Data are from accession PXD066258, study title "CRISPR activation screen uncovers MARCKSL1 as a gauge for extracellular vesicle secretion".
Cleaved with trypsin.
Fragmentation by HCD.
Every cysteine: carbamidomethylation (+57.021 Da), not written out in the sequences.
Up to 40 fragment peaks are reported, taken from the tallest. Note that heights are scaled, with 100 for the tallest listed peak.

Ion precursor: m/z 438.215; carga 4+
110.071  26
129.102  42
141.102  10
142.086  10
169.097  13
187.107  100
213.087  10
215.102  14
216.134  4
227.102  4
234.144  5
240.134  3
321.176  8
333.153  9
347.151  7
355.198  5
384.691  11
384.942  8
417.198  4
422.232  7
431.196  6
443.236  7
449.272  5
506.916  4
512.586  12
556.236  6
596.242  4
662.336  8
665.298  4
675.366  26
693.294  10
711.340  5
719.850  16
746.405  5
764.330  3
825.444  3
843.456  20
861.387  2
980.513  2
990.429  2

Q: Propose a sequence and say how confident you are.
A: {"DVPDSQQHPAPEKSSK": "99%"}

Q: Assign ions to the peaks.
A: [(234.144, "y_2"), (321.176, "y_3"), (449.272, "y_4"), (675.366, "y_6"), (746.405, "y_7"), (843.456, "y_8"), (422.232, "y_8^2"), (980.513, "y_9"), (662.336, "y_12^2"), (719.850, "y_13^2"), (512.586, "y_14^3"), (384.691, "y_14^4"), (215.102, "b_2"), (129.102, "y_1-H2O"), (216.134, "y_2-H2O"), (825.444, "y_8-H2O"), (711.340, "y_13-NH3^2"), (187.107, "a_2"), (141.102, "internal PA-CO"), (169.097, "internal PA"), (213.087, "internal PD"), (227.102, "internal PE"), (355.198, "internal PEK"), (556.236, "internal PDSQQ"), (693.294, "internal PDSQQH"), (110.071, "Imm-H"), (384.942, "y_14^4 M+1")]